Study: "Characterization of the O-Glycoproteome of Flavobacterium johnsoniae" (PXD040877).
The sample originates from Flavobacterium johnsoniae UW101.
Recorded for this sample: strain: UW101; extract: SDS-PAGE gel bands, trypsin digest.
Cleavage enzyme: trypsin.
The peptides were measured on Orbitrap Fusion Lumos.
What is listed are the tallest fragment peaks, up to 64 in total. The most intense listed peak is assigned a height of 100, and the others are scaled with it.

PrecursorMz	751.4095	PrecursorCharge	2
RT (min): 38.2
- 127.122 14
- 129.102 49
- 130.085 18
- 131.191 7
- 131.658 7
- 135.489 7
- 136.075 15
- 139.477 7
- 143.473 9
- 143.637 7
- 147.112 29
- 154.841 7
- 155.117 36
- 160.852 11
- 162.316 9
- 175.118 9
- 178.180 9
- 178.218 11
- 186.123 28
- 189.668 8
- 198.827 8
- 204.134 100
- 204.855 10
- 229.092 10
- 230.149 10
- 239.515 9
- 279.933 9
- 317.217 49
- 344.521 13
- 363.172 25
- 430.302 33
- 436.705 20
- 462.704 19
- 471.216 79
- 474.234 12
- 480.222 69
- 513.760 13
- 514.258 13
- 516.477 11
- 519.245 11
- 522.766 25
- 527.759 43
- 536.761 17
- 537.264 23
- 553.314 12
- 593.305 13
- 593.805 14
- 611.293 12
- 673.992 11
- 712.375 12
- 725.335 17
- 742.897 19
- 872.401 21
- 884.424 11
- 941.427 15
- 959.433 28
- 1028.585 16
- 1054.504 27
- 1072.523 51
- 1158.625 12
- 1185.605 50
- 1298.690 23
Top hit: (+26)-KFGDHNFSILIGK
Certainty: moderate
Measured neutral mass: 1500.804 Da
Assigned peaks: 147.112 [y1], 204.134 [y2], 317.217 [y3], 430.302 [y4], 1028.585 [y9], 155.117 [b1], 474.234 [b4], 611.293 [b5], 725.335 [b6], 363.172 [b6 2+], 872.401 [b7], 436.705 [b7 2+], 959.433 [b8], 480.222 [b8 2+], 1072.523 [b9], 536.761 [b9 2+], 1185.605 [b10], 593.305 [b10 2+], 1298.690 [b11], 129.102 [y1-H2O], 130.085 [y1-NH3], 186.123 [y2-H2O], 941.427 [b8-H2O], 471.216 [b8-H2O 2+], 1054.504 [b9-H2O], 527.759 [b9-H2O 2+], 127.122 [a1], 742.897 [precursor-NH3 2+], 593.805 [b10 2+ isotope]